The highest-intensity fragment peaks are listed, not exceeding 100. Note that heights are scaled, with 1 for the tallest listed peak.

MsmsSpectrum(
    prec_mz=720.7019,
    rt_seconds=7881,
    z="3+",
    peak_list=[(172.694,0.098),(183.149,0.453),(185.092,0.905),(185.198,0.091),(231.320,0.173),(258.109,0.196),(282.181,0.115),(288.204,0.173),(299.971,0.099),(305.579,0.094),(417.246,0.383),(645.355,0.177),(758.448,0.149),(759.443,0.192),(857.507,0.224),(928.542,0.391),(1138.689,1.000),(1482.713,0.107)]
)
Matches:
  AAGGDGDDSLYPIAVLIDELR	high
Theoretical neutral mass: 2159.0746 Da
Mass error: +4.3 ppm
Intensity explained: 52%
Bonds covered: 7 of 20
Protein match: Serine/threonine-protein phosphatase 2A 65 kDa regulatory subunit A beta isoform (PPP2R1B, P30154)
Protein's organism: Homo sapiens
Observed mass: 2159.084 Da
Order taken from the database: A1-Y11, P12-I13, I17-D18, L20-R21
Fragment matches:
1138.69	y10
928.54	y8
417.25	y3
857.51	y7
645.36	y5
288.20	y2
758.45	y6
282.18	PIA internal

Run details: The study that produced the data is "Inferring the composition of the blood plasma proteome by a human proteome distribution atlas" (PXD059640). Species of origin: Homo sapiens. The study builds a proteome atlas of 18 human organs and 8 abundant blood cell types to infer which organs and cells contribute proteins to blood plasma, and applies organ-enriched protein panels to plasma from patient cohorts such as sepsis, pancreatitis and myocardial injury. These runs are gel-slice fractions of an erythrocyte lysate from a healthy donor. Peptides were generated by digestion with trypsin. Note that the data were acquired on Q Exactive with HCD fragmentation.